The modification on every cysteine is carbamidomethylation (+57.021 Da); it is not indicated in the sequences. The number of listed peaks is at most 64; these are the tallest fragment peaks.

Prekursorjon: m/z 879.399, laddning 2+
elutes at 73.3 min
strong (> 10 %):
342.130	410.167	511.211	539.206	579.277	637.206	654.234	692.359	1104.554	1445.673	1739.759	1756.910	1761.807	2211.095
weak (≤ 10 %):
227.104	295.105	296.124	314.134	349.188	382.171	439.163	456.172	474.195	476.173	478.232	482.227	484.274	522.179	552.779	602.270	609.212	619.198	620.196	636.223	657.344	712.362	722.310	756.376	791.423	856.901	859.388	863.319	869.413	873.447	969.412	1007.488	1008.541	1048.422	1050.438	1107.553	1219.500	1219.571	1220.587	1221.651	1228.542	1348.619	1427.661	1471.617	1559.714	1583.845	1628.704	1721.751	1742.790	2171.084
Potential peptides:
#1 (pyro)-QSNPEDPESVLTEMAK (confidence 99%)
Theoretical neutral mass: 1756.7825 Da
Matched intensity: 70%
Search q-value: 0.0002
Protein's organism: Escherichia coli
Order not shown by the fragments: Q1-S2, P7-S9, M14-K16
Fragment annotation:
295.11	b3-H2O
296.12	internal-PES-H2O
314.13	internal-PES
342.13	internal-PED
349.19	y3
382.17	a4
410.17	b4
456.17	internal-NPED
478.23	y4
511.21	a5
522.18	b5-NH3
539.21	b5
552.78	y10++
579.28	y5
636.22	b6-H2O
637.21	b6-NH3
654.23	b6
692.36	y6
791.42	y7
1048.42	b10-H2O
1104.55	y10
1219.57	y11
1348.62	y12
1427.66	y13-H2O
1445.67	y13
1559.71	y14

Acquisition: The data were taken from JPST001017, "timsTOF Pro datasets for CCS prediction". The analysed material came from Escherichia coli. Tryptic digest of Escherichia coli proteins was fractionated by strong cation exchange (SCX) StageTips and measured on a trapped ion mobility instrument. The data serve to test a model that predicts peptide collision cross section (CCS) values. Conditions of this sample: run type: fraction series; extract: tryptic digest, SCX StageTip fractionation; fraction: SCX fraction 2. Digestion: trypsin. Tandem mass spectra were obtained on timsTOF Pro.